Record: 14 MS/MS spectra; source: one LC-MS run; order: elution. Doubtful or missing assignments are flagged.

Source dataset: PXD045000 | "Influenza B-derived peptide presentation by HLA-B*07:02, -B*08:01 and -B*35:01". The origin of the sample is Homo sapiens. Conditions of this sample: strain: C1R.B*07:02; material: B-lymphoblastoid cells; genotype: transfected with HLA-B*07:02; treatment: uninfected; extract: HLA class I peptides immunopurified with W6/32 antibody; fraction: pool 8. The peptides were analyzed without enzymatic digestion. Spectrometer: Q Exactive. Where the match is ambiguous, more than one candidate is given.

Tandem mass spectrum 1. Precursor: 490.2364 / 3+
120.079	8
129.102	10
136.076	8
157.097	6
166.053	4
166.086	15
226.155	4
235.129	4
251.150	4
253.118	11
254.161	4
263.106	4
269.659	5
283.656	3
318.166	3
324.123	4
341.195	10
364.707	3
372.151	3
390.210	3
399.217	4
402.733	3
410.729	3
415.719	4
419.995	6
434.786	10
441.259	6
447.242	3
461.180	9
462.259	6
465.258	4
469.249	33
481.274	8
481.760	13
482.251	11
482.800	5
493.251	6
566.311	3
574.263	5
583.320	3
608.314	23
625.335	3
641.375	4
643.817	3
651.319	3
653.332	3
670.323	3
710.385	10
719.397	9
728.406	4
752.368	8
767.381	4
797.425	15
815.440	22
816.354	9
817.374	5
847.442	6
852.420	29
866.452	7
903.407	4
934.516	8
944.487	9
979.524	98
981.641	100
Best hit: SPRQPSGGQIHTGM(ox) - almost certain, 99%
Ion assignments:
157.097 → a2
166.053 → y1
235.129 → b4(2+)
283.656 → b5(2+)
318.166 → b6-H2O(2+)
324.123 → y3
341.195 → b3
441.259 → a4
461.180 → y4
469.249 → b4
566.311 → b5
574.263 → y5
643.817 → b13-NH3(2+)
653.332 → b6
752.368 → y8-CH4SO
767.381 → b8
816.354 → y8
903.407 → y9

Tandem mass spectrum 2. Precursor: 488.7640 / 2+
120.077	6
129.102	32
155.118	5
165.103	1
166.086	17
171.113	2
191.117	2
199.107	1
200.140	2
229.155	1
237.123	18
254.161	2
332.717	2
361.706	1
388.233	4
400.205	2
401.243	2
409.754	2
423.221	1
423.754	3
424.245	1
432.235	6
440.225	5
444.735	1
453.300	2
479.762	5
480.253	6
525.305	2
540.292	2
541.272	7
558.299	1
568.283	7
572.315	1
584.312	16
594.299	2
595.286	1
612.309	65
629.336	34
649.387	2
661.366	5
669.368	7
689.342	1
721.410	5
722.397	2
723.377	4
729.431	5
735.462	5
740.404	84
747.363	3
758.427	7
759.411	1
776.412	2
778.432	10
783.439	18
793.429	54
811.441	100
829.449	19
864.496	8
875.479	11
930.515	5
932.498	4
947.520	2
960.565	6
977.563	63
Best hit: APRDTAKAF - almost certain, 99%
Ion assignments:
166.086 → y1
200.140 → internal-AK
237.123 → y2
254.161 → internal-PR
440.225 → b4
444.735 → y8-NH3(2+)
479.762 → parent-H2O(2+)
480.253 → parent-NH3(2+)
541.272 → b5
584.312 → a6
594.299 → b6-H2O
595.286 → b6-NH3
612.309 → b6
669.368 → internal-PRDTAK
722.397 → b7-H2O
723.377 → b7-NH3
740.404 → b7
793.429 → b8-H2O
811.441 → b8

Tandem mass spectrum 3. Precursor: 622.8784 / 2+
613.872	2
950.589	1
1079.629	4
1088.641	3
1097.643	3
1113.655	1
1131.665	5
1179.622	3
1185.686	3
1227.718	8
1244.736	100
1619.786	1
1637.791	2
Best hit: RPYEKGRLII - about even, 60%
Ion assignments:
613.872 → parent-H2O(2+)
1088.641 → y9
1113.655 → b9

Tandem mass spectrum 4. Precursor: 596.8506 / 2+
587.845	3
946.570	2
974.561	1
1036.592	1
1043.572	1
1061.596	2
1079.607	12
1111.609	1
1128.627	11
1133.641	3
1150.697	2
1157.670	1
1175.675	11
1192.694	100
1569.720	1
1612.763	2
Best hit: RPRGHLGSLSL - highly likely, 90%
Ion assignments:
587.845 → parent-H2O(2+)
946.570 → a9
974.561 → b9
1036.592 → y10
1043.572 → b10-H2O
1061.596 → b10
1192.694 → parent

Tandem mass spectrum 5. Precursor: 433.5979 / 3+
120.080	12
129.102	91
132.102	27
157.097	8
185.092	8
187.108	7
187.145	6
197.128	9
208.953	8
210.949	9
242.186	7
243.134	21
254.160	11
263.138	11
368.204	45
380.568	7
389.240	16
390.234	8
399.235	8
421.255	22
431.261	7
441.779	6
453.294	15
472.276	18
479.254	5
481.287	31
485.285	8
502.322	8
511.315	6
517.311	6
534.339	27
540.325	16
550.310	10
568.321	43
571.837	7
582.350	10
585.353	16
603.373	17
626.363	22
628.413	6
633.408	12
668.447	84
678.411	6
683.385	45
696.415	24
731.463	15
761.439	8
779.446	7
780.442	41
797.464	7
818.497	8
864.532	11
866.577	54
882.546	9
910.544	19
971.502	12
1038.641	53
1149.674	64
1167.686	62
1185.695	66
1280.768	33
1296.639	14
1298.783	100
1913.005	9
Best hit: RPNLSKTLKEL - almost certain, 99%
Ion assignments:
132.102 → y1
242.186 → internal-LK
243.134 → y2-H2O
254.160 → b2
368.204 → b3
389.240 → y3
390.234 → b7-H2O(2+)
399.235 → b7(2+)
453.294 → a4
472.276 → internal-TLKE
481.287 → b4
502.322 → y4
511.315 → b9-NH3(2+)
540.325 → a5
550.310 → b5-H2O
568.321 → b5
571.837 → y10(2+)
585.353 → y5-H2O
603.373 → y5
678.411 → b6-H2O
696.415 → b6
731.463 → y6
779.446 → b7-H2O
780.442 → b7-NH3
797.464 → b7
818.497 → y7
882.546 → a8
910.544 → b8
1038.641 → b9
1149.674 → b10-H2O
1167.686 → b10
1298.783 → parent

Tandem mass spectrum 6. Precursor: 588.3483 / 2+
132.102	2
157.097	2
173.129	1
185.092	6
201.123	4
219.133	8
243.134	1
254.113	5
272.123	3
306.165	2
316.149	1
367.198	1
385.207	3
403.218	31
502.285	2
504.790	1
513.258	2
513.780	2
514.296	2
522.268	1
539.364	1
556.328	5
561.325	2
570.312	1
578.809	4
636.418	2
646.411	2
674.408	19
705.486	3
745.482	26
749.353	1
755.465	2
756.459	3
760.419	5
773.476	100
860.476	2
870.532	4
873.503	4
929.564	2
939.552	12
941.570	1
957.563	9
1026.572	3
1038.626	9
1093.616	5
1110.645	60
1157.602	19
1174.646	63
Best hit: HPRAVLVPSSL - almost certain, 99%
Ion assignments:
132.102 → y1
157.097 → internal-PS-CO
185.092 → internal-PS
201.123 → y2-H2O
219.133 → y2
254.113 → internal-PSS-H2O
272.123 → internal-PSS
306.165 → y3
385.207 → y4-H2O
403.218 → y4
502.285 → y5
561.325 → b5
636.418 → internal-PRAVLV
646.411 → a6
674.408 → b6
745.482 → a7
755.465 → b7-H2O
773.476 → b7
870.532 → b8
929.564 → a9
939.552 → b9-H2O
941.570 → y9
957.563 → b9
1026.572 → b10-H2O
1038.626 → y10

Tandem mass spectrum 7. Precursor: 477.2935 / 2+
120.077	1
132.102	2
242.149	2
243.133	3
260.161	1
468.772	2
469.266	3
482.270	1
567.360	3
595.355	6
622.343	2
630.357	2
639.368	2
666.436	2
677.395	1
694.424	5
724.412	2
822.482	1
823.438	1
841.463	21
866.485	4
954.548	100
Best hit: APKNALVQL - highly likely, 90%
Ion assignments:
132.102 → y1
242.149 → y2-H2O
243.133 → y2-NH3
260.161 → y2
482.270 → b5
567.360 → a6
595.355 → b6
677.395 → b7-NH3
694.424 → b7
822.482 → b8

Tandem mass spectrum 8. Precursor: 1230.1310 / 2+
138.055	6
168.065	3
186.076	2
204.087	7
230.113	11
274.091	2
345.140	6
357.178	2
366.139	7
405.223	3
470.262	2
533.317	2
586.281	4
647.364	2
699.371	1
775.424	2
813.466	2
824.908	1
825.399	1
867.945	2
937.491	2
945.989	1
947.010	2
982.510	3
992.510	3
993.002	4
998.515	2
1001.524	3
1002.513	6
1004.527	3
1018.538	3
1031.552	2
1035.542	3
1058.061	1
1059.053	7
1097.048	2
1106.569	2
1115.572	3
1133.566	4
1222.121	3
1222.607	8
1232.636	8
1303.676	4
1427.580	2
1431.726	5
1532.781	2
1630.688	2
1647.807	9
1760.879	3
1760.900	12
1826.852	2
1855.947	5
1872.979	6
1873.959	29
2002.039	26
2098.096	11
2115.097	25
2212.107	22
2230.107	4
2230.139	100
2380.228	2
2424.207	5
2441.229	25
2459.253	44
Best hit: GPIHKNQKDDVAQTDLLQIDPN - almost certain, 99%
Ion assignments:
230.113 → y2
345.140 → y3
357.178 → internal-QID
405.223 → b4
470.262 → internal-DLLQ
533.317 → b5
586.281 → y5
647.364 → b6
699.371 → y6
775.424 → b7
937.491 → b17(2+)
992.510 → b18-H2O(2+)
993.002 → b18-NH3(2+)
1001.524 → b18(2+)
1018.538 → b9
1058.061 → b19(2+)
1106.569 → b20-H2O(2+)
1115.572 → b20(2+)
1133.566 → b10
1232.636 → b11
1303.676 → b12
1431.726 → b13
1532.781 → b14
1647.807 → b15
1760.900 → b16
1855.947 → b17-H2O
1873.959 → b17
2002.039 → b18
2098.096 → b19-NH3
2115.097 → b19
2212.107 → b20-H2O
2230.139 → b20
2459.253 → parent

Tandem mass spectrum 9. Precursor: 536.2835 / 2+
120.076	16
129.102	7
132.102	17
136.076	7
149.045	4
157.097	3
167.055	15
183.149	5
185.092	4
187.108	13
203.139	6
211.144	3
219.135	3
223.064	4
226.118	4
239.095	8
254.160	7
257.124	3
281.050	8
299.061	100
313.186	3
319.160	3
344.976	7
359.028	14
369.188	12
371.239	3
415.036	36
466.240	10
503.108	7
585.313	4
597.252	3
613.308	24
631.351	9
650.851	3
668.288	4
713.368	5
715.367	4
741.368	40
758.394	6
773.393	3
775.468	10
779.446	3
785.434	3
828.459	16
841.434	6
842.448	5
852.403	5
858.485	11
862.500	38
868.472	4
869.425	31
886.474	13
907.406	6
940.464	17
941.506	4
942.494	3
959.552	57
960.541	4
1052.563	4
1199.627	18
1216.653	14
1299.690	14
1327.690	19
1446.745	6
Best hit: RPDPFQQAL - almost certain, 99%
Ion assignments:
132.102 → y1
203.139 → y2
254.160 → b2
313.186 → y3-H2O
369.188 → b3
466.240 → b4
585.313 → a5
613.308 → b5
713.368 → a6
741.368 → b6
841.434 → a7
852.403 → b7-NH3
869.425 → b7
940.464 → b8

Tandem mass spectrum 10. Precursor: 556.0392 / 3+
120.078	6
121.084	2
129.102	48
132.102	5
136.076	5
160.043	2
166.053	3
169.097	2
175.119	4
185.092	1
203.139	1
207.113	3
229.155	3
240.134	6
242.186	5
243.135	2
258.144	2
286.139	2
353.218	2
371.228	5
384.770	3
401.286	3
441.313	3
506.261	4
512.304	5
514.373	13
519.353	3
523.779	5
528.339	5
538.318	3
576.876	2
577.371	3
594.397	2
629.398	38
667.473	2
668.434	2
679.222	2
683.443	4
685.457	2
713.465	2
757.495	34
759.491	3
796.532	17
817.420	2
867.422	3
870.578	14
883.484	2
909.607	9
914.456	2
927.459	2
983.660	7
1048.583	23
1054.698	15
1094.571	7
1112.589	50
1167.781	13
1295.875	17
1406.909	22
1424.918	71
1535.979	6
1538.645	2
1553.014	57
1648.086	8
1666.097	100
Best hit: LKEKIALLKDLLLR - almost certain, 99%
Ion assignments:
175.119 → y1
240.134 → internal-KE-H2O
242.186 → b2
258.144 → internal-KE
353.218 → b3-H2O
371.228 → b3
401.286 → y3
514.373 → y4
519.353 → b9(2+)
576.876 → b10(2+)
594.397 → b5-H2O
629.398 → y5
683.443 → b6
757.495 → y6
796.532 → b7
870.578 → y7
909.607 → b8
983.660 → y8
1054.698 → y9
1167.781 → y10
1295.875 → y11
1406.909 → y12-H2O
1424.918 → y12
1535.979 → y13-NH3
1553.014 → y13
1666.097 → parent

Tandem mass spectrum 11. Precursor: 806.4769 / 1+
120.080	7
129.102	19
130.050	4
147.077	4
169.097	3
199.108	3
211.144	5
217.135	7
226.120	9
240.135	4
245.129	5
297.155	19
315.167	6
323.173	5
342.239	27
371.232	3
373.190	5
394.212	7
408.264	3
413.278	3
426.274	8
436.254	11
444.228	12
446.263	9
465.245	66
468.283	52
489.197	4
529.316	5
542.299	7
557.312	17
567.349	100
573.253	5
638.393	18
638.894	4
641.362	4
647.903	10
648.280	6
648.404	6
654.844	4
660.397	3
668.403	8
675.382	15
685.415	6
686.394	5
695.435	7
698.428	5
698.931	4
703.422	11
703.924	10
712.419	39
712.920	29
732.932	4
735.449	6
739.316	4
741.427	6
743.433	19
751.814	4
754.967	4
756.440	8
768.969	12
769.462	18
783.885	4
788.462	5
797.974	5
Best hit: APAPGAPLL - almost certain, 98%
Ion assignments:
169.097 → b2
226.120 → internal-APG
240.135 → b3
297.155 → internal-APGA
323.173 → internal-PAPG
342.239 → y3
394.212 → b5
413.278 → y4
436.254 → internal-PGAPL
465.245 → b6
567.349 → y6
638.393 → y7
675.382 → b8
735.449 → y8
788.462 → parent-H2O

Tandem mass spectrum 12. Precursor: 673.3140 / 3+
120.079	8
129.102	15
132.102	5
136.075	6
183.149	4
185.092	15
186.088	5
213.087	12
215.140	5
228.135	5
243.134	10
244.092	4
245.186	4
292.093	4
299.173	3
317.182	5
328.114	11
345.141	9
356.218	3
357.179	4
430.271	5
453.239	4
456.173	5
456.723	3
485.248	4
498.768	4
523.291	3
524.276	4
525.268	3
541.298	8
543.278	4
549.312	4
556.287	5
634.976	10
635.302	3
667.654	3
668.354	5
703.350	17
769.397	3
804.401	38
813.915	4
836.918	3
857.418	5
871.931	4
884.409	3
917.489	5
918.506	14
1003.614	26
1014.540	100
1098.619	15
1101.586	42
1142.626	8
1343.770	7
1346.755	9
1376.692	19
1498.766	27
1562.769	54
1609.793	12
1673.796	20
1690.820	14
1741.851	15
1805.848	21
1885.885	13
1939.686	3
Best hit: DPDQGESM(ox)KPLTFARFY - almost certain, 99%
Ion assignments:
120.079 → imm(F)
136.075 → imm(Y)
185.092 → a2
186.088 → internal-QG
213.087 → b2
215.140 → internal-LT
244.092 → internal-DQ
328.114 → b3
456.173 → b4
485.248 → y3
498.768 → y8-H2O(2+)
556.287 → y4
634.976 → y16(3+)
703.350 → y5
804.401 → y6
836.918 → y14-H2O(2+)
917.489 → y7
1014.540 → y8
1142.626 → y9
1376.692 → y11
1498.766 → y13-CH4SO
1562.769 → y13
1673.796 → y14-NH3
1690.820 → y14
1741.851 → y15-CH4SO
1805.848 → y15
1885.885 → y16-NH3

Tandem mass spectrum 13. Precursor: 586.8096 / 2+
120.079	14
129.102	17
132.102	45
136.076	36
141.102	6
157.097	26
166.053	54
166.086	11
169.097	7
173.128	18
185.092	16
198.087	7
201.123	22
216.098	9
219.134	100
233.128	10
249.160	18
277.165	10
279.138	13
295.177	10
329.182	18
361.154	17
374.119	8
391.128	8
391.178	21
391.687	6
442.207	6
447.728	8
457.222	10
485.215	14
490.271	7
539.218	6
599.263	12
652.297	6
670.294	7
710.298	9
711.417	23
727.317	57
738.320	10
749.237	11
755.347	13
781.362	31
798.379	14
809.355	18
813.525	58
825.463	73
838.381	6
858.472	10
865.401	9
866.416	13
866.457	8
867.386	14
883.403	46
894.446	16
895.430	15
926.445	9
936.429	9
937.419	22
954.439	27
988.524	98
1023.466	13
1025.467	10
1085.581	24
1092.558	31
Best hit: SPYNYRIIF - almost certain, 99%
Ion assignments:
120.079 → imm(F)
136.076 → imm(Y)
157.097 → a2
166.086 → y1
185.092 → b2
447.728 → b7(2+)
711.417 → y5
781.362 → b6
825.463 → y6
894.446 → b7
988.524 → y7
1085.581 → y8

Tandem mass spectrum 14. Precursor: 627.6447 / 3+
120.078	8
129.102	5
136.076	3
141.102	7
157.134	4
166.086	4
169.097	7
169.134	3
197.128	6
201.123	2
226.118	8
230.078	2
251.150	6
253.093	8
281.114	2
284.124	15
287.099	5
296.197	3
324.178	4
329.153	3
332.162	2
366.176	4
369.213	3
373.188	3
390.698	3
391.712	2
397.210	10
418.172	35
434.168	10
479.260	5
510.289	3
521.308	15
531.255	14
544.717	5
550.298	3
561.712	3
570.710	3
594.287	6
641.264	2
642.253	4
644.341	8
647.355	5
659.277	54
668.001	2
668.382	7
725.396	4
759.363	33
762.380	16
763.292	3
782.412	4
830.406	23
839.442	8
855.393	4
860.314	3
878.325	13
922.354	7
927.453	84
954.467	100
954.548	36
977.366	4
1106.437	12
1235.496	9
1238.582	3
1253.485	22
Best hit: VPVPQFGGGDPADIIHDF - almost certain, 99%
Ion assignments:
141.102 → internal-PA-CO
166.086 → y1
169.097 → internal-PA
169.134 → a2
197.128 → b2
226.118 → internal-PQ
230.078 → internal-GGD
251.150 → internal-IH
253.093 → internal-HD
281.114 → y2
284.124 → internal-DPA
287.099 → internal-GGGD
296.197 → b3
366.176 → internal-IHD
373.188 → internal-PQF
397.210 → internal-PADI
418.172 → y3
479.260 → internal-DIIH
510.289 → internal-PADII
521.308 → b5
531.255 → y4
644.341 → y5
647.355 → internal-PADIIH
668.382 → b6
725.396 → b7
759.363 → y6
782.412 → b8
830.406 → y7
839.442 → b9
927.453 → y8
954.467 → b10